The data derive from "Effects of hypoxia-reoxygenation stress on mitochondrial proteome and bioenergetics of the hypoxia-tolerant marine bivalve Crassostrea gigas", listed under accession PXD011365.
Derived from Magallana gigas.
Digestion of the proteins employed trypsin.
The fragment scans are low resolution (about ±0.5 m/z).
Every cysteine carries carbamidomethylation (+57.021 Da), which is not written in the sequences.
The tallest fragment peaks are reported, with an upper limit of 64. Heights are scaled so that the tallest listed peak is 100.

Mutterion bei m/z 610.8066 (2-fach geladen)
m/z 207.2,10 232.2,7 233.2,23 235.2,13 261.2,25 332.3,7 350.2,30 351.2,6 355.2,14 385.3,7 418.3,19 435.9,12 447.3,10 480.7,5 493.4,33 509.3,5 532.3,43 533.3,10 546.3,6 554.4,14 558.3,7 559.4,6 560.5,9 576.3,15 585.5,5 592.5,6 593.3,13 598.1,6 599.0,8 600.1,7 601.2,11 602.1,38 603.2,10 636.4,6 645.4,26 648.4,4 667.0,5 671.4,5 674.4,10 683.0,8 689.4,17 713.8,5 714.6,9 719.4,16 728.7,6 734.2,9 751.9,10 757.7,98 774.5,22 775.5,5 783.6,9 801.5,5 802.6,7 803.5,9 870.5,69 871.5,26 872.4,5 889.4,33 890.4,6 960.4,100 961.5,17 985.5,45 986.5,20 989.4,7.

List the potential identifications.
LFADEINWGR
Reliability: 99%

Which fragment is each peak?
- 232.2: y2
- 233.2: a2
- 261.2: b2
- 332.3: b3
- 418.3: y3
- 447.3: b4
- 480.7: y8^2
- 532.3: y4
- 533.3: y4+i
- 554.4: y9^2
- 558.3: b5-H2O
- 576.3: b5
- 602.1: prec-H2O^2
- 645.4: y5
- 671.4: b6-H2O
- 689.4: b6
- 774.5: y6
- 803.5: b7
- 889.4: y7
- 890.4: y7+i
- 960.4: y8
- 961.5: y8+i
- 989.4: b8

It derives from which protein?
Putative Bcl-2-like protein antagonist/killer 2 (CGI_10008808, K1P6Q7), residues 526 to 535 (not unique: other genes encoding it, 6).

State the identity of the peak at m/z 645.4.
m/z 645.4 corresponds to y5, i.e. the last 5 residues (INWGR), charge 1+.

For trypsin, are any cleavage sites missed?
Count: 0.